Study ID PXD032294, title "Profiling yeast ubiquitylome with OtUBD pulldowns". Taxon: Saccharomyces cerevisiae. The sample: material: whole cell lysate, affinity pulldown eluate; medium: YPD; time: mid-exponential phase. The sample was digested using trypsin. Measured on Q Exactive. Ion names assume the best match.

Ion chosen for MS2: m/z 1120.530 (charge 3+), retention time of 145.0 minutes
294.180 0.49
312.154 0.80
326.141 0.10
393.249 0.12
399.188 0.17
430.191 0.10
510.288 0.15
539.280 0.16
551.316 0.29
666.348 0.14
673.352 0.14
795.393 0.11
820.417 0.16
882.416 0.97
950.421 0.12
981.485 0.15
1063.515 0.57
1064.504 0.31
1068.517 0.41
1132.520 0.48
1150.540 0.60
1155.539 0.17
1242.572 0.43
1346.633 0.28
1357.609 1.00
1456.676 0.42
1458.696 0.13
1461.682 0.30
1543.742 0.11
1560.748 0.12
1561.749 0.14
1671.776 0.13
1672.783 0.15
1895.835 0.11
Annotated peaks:
* 294.180 = y2 +FK
* 393.249 = y3 +V
* 551.316 = y5 +SA
* 666.348 = y6 +D
* 795.393 = y7 +E
* 882.416 = y8 +S
* 981.485 = y9 +V
* 1068.517 = y10 +S
* 1155.539 = y11 +S
* 1242.572 = y12 +S
* 1357.609 = y13 +D
* 1456.676 = y14 +V
* 1671.776 = y16 +SQ
* 510.288 = b5
* 673.352 = b6 +Y
* 820.417 = b7 +F
* 1063.515 = b10 +GGE
* 1150.540 = b11 +S
* 1461.682 = b14 +PVD
* 1560.748 = b15 +V
* 1132.520 = b11-H2O
* 312.154 = int. PVD
* 399.188 = int. SPVD
* 430.191 = int. DVQS
* 539.280 = int. PVDVQ
* 1561.749 = b15 isotope
* 1672.783 = y16 isotope
Match: IPAVEYFGGESPVDVQSQVDSSSVSEDSAVFK (secure, 99%)
Molecular formula: C147H223N35O55
Matched intensity: 88%
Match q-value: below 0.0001
Taxon: Saccharomyces cerevisiae
Neutral mass: 3358.568 Da
Residues the ladder does not order: I1-E5, G8-E10, P12-D14, S17-Q18, S28-A29, F31-K32